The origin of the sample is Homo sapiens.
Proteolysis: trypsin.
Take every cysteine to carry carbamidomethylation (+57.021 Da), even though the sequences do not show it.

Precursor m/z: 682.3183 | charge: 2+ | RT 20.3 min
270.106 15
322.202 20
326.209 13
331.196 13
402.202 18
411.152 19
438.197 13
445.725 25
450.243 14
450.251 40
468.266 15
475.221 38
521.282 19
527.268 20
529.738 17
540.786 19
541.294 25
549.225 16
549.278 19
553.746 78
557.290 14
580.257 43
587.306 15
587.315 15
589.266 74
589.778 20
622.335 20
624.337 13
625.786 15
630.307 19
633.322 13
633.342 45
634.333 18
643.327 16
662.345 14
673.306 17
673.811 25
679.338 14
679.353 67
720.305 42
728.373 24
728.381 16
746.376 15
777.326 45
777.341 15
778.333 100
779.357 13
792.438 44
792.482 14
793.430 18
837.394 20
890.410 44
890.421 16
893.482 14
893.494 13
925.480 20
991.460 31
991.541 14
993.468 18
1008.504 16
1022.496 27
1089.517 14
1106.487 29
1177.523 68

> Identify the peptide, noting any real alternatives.
1. SVADTLGTAHS[Phospho]PK	0.95

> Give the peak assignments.
- 450.243: y4-98
- 521.282: y5-98
- 553.746: y10^2
- 580.257: y11-18^2
- 587.306: b6
- 589.266: y11^2
- 622.335: y6-98
- 633.322: precursor-98^2
- 673.306: precursor-18^2
- 673.811: precursor-18^2 isotope
- 679.353: y7-98
- 720.305: y6
- 777.326: y7
- 792.438: y8-98
- 890.410: y8
- 893.482: y9-98
- 991.460: y9
- 1008.504: y10-98
- 1022.496: b11-98
- 1106.487: y10
- 1177.523: y11

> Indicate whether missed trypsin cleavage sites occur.
Missed sites: 0.

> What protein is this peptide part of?
Probable E3 ubiquitin-protein ligase IRF2BPL (IRF2BPL, Q9H1B7), residues 629 to 641.